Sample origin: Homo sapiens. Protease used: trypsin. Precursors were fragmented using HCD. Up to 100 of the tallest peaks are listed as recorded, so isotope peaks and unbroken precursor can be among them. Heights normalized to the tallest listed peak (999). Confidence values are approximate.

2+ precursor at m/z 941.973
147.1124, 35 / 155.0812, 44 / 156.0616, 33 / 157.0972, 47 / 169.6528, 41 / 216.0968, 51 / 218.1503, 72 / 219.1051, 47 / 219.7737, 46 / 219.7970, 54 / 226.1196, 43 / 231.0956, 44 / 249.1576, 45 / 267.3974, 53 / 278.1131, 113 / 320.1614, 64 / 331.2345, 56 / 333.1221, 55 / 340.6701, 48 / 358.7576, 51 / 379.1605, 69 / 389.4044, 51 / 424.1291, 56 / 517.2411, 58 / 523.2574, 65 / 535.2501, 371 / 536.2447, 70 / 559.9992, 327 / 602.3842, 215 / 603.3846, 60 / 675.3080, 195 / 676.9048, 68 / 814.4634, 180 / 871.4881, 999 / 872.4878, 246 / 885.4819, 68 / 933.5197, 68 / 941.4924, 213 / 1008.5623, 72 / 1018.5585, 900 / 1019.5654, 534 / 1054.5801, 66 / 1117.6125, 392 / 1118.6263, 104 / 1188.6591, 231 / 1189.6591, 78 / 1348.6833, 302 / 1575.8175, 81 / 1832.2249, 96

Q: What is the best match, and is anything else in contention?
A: [+43.0058]-LYNTC[+57.0215]AVFGPDGTLLAK (confident)

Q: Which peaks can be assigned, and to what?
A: y1 = 147.1124, y2 = 218.1503, y3 = 331.2345, y6 = 602.3842, y8 = 814.4634, y9 = 871.4881, y10 = 1018.5585, y11 = 1117.6125, y12 = 1188.6591, y13 = 1348.6833, b1 = 157.0972, b2 = 320.1614, b4 = 535.2501, b4-H2O = 517.2411, int(GP) = 155.0812, int(NT) = 216.0968, int(YN) = 278.1131, int(TC[+57.0215]A) = 333.1221, int(YNT) = 379.1605, y6 isotope = 603.3846, y9 isotope = 872.4878, y10 isotope = 1019.5654, y12 isotope = 1189.6591

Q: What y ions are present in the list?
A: y1, y2, y3, y6, y8, y9, y10, y11, y12 and y13.